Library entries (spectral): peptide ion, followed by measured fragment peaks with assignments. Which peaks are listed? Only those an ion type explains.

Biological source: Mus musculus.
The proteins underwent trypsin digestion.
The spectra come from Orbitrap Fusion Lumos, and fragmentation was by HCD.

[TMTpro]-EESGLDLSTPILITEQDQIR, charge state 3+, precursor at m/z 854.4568
175.119	13	y1
183.149	34	PI-CO internal
201.124	8	LS internal
211.144	27	PI internal
229.119	6	LD internal
286.140	7	GLD internal
305.215	6	intact tag
324.229	17	PIL internal
416.262	24	y3
434.258	12	b1
531.289	7	y4
563.301	15	b2
650.333	14	b3
659.349	14	y5
689.345	7	b4-H2O
707.355	49	b4
788.391	17	y6
792.445	7	a5
820.439	26	b5
889.439	56	y7
935.466	100	b6
1002.524	47	y8
1048.550	22	b7
1115.607	35	y9
1117.573	14	b8-H2O
1135.581	11	b8
1218.619	15	b9-H2O
1228.689	9	y10
1236.629	8	b9
1325.745	45	y11
1326.748	46	y11 iso1
Posterior probability: 0.90

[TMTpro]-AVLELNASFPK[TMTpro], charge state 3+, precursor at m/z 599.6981
120.081	36	immonium F
186.087	9	NA internal
274.690	27	y2++
305.215	18	intact tag
376.253	19	b1
451.320	44	y1
475.320	45	b2
548.373	100	y2
588.404	30	b3
689.453	14	a4
717.447	97	b4
830.530	27	b5
1084.626	9	b8-H2O
Posterior probability: 0.99

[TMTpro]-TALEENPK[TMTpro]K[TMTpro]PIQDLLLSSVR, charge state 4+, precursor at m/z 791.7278
175.119	30	y1
305.215	21	intact tag
406.262	14	b1
448.252	16	y4
477.299	16	b2
561.338	13	y5
590.384	19	b3
642.062	61	b9+++
674.420	13	y6
712.109	10	b11+++
719.427	26	b4
734.801	28	y14+++
746.438	17	b8++
772.814	13	y15+++
787.505	54	y7
837.019	13	y12++
848.467	21	b5
868.526	11	b15+++
884.527	27	y8-H2O
902.533	17	y8
962.508	35	b6
1030.593	21	y9
1101.695	19	y14++
1240.727	100	y11
Posterior probability: 0.99

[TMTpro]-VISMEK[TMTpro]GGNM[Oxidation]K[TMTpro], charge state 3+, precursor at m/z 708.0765
305.215	74	intact tag
376.288	37	a1
404.283	71	b1
451.320	100	y1
517.367	29	b2
604.400	14	b3
648.401	12	y3-CH4SO
686.745	56	p-CH4SO+++
687.080	85	p-CH4SO+++ iso1
762.443	24	y5-CH4SO
864.490	17	b5
Posterior probability: 0.90
Alternative assignments: [TMTpro]-VISM[Oxidation]EK[TMTpro]GGNMK[TMTpro] (confidence 0.05)

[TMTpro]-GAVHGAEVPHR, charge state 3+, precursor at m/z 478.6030
110.071	100	immonium H
158.092	8	y1-NH3
175.119	42	y1
235.119	12	PH internal
295.153	9	y2-NH3
305.214	7	intact tag
335.205	14	b4++
362.237	10	b1
363.714	20	b5++
392.204	22	y3-NH3
405.278	12	a2
409.231	23	y3
433.273	55	b2
451.734	10	y8++
463.753	7	b7++
504.347	19	a3
508.300	10	y4
532.342	60	b3
637.343	10	y5
708.381	9	y6
765.402	54	y7
902.461	10	y8
Posterior probability: 0.99